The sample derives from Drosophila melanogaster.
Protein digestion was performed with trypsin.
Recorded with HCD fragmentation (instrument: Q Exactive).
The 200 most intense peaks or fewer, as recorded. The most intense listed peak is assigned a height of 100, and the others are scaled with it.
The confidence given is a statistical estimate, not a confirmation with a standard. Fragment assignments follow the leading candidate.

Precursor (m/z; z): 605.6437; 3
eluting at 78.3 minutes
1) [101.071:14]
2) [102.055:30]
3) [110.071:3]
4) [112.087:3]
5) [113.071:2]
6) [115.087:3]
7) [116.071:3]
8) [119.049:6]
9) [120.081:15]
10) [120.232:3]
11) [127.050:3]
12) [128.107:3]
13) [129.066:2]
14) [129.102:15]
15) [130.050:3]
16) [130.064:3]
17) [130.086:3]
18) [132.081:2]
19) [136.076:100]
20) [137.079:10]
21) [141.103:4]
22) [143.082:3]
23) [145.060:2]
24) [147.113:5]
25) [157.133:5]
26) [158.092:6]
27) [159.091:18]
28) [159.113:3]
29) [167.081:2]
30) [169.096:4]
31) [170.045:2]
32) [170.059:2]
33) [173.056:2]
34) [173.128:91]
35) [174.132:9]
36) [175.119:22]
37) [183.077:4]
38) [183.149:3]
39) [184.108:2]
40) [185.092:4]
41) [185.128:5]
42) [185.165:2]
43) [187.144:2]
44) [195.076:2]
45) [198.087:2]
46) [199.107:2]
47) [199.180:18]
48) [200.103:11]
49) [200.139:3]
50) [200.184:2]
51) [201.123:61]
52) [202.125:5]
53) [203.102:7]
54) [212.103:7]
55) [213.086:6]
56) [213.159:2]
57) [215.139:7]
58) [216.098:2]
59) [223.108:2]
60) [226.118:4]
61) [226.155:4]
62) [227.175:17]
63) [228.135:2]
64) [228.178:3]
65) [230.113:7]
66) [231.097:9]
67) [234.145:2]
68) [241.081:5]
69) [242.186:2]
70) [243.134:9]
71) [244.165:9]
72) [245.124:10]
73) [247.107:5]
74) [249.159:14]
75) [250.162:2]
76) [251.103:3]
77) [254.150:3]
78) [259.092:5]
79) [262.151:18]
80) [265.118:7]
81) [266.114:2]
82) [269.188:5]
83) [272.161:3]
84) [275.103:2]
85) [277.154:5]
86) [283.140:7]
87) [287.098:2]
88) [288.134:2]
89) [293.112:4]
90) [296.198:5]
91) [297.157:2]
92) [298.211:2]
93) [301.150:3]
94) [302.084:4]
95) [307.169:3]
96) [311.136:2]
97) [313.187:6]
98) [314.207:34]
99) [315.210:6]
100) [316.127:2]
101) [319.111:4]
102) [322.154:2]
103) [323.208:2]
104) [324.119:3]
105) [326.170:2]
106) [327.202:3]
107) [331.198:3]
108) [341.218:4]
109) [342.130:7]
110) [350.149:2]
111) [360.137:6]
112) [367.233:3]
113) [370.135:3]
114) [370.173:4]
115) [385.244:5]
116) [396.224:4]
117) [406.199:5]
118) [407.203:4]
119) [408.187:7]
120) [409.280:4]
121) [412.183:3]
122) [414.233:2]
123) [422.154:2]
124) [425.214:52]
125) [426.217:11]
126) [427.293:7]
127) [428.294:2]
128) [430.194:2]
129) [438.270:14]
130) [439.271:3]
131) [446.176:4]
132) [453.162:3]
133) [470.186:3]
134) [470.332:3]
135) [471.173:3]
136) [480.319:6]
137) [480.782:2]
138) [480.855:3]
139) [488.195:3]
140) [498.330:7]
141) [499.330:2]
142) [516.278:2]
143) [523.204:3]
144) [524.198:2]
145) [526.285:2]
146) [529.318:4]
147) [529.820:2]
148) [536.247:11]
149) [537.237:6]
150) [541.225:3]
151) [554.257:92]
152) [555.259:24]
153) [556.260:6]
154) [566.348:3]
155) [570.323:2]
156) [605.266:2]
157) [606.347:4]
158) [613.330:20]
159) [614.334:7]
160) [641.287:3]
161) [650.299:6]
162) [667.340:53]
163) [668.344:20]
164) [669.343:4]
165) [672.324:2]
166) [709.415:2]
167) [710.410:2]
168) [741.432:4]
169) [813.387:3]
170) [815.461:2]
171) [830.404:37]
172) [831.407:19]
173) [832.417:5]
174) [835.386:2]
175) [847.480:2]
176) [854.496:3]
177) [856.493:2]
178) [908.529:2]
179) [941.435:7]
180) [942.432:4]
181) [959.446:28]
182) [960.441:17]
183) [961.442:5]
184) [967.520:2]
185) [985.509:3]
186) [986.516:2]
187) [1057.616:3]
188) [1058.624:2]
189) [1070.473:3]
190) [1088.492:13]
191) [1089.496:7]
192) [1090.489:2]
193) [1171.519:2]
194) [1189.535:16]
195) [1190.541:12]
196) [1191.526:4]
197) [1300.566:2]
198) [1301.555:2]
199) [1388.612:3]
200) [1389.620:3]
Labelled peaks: 175.119: y1 +R, 262.151: y2 +S, 425.214: y3 +Y, 554.257: y4 +E, 667.340: y5 +I, 830.404: y6 +Y, 959.446: y7 +E, 1088.492: y8 +E, 1189.535: y9 +T, 201.123: b2 +SL, 314.207: b3 +L, 427.293: b4 +L, 498.330: b5 +A, 158.092: y1-NH3, 245.124: y2-NH3, 407.203: y3-H2O, 408.187: y3-NH3, 536.247: y4-H2O, 941.435: y7-H2O, 1070.473: y8-H2O, 1171.519: y9-H2O, 1300.566: y10-NH3, 650.299: y10-H2O++, 296.198: b3-H2O, 409.280: b4-H2O, 480.319: b5-H2O, 173.128: a2, 470.332: a5, 157.133: internal LA-CO, 185.128: internal LA, 199.180: internal LL-CO, 200.103: internal AQ, 203.102: internal TE-CO, 212.103: internal QT-H2O, 213.086: internal TE-H2O, 215.139: internal IE-CO, 223.108: internal YS-CO, 227.175: internal LL, 230.113: internal QT, 231.097: internal TE, 241.081: internal EE-H2O, 243.134: internal IE, 249.159: internal YI-CO, 251.103: internal YS, 259.092: internal EE, 265.118: internal EY-CO, 275.103: internal EY-H2O, 277.154: internal YI, 283.140: internal AQT-H2O, 293.112: internal EY, 298.211: internal LLA, 301.150: internal AQT, 313.187: internal LAQ, 342.130: internal TEE-H2O, 360.137: internal TEE, 406.199: internal EYI, 414.233: internal LAQT, 422.154: internal EEY, 430.194: internal AQTE, 488.195: internal QTEE, 523.204: internal TEEY, 101.071: imm. Q, 102.055: imm. E, 112.087: imm. R-NH3, 136.076: imm. Y, 137.079: imm. Y isotope, 174.132: a2 isotope, 200.184: internal LL-CO isotope, 202.125: b2 isotope, 228.178: internal LL isotope, 250.162: internal YI-CO isotope, 315.210: b3 isotope, 426.217: y3 isotope, 428.294: b4 isotope, 499.330: b5 isotope, 555.259: y4 isotope, 556.260: y4 2nd isotope, 668.344: y5 isotope, 669.343: y5 2nd isotope, 831.407: y6 isotope, 832.417: y6 2nd isotope, 942.432: y7-H2O isotope, 960.441: y7 isotope, 961.442: y7 2nd isotope, 1089.496: y8 isotope, 1190.541: y9 isotope
Potential peptides:
1. SLLLAQTEEYIEYSR	very high, 99%
Modifications: none; Elemental formula: C81H127N19O28; Intensity explained: 74%; Bonds covered: 13 of 14; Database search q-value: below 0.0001